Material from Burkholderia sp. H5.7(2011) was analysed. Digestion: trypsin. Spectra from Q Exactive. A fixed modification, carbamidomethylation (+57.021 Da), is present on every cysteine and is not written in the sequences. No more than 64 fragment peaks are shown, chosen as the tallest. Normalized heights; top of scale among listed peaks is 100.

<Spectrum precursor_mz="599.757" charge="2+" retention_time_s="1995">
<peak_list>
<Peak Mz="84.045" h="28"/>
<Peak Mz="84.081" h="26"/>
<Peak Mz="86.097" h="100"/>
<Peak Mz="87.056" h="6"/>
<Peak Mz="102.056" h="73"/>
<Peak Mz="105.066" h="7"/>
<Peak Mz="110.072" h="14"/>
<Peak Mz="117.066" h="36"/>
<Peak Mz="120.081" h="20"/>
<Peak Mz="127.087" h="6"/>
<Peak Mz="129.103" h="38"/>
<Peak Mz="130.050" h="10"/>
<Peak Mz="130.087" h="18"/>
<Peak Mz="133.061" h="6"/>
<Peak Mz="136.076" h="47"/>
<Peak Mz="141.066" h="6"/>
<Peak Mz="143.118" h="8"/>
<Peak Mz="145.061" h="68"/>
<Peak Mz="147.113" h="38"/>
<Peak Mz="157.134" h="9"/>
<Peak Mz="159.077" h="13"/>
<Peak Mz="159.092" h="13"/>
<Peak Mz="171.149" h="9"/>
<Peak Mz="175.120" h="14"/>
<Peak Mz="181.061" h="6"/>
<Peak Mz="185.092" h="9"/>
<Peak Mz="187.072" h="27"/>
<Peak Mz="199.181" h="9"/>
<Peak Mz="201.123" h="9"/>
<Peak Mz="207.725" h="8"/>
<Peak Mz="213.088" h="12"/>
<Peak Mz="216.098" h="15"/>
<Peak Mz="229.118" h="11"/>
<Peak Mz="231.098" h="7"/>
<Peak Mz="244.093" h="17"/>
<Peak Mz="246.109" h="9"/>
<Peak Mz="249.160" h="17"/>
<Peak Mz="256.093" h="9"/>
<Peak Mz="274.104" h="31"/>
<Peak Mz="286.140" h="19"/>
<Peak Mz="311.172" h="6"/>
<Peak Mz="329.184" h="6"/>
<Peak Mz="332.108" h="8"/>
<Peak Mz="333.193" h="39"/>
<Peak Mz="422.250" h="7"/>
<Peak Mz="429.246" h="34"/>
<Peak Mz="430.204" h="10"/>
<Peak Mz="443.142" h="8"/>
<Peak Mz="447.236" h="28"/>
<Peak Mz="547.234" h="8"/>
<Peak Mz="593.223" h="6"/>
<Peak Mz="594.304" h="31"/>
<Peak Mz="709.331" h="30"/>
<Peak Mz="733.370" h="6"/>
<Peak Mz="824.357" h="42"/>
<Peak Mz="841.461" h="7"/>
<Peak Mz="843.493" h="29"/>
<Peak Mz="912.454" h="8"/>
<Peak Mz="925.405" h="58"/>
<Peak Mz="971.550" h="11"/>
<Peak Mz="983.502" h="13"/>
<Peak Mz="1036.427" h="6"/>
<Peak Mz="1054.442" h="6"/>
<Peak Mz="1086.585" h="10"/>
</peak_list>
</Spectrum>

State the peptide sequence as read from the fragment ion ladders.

With a charge of 2+, the precursor at m/z 599.757 amounts to 1197.499 Da as a neutral molecule.

y ladder from the C-terminus, baseline water + proton = 19.018:
y1 147.113: +128.095 = K
y2 333.193: +186.080 = W
y3 447.236: +114.043 = N
y4 594.304: +147.068 = F
y5 709.331: +115.027 = D
y6 824.357: +115.026 = D
y7 925.405: +101.048 = T
y8 1054.442: +129.037 = E
Delta (MH+ - last y): 144.06 = possibly G + S

b series read N-terminus first; origin at a proton (1.007):
b2 145.061: +144.054 = possibly G + S
b3 274.104: +129.043 = E

These singly charged ions give only part of the sequence: <gap 144.054>ETDDFNWK.

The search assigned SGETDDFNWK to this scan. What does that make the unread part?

SG weighs 144.053, for the gap of 144.054.
The peptide's calculated mass is 1197.494 Da.

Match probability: 99%
Ions assigned: E-H2O immonium at 84.045, K-NH3 immonium at 84.081, N immonium at 87.056, E immonium at 102.056, a2+ at 117.066, F immonium at 120.081, y1-H2O+ at 129.103, y1-NH3+ at 130.087, b2+ at 145.061, y1+ at 147.113, GE-CO internal at 159.077, W immonium at 159.092, GE internal at 187.072, ET-H2O internal at 213.088, ET internal at 231.098, a3+ at 246.109, b3-H2O+ at 256.093, b3+ at 274.104, TDD internal at 332.108, y2+ at 333.193, y3-NH3+ at 430.204, y3+ at 447.236, y9-H2O++ at 547.234, y4+ at 594.304, y5+ at 709.331, y6+ at 824.357, y7+ at 925.405, y8+ at 1054.442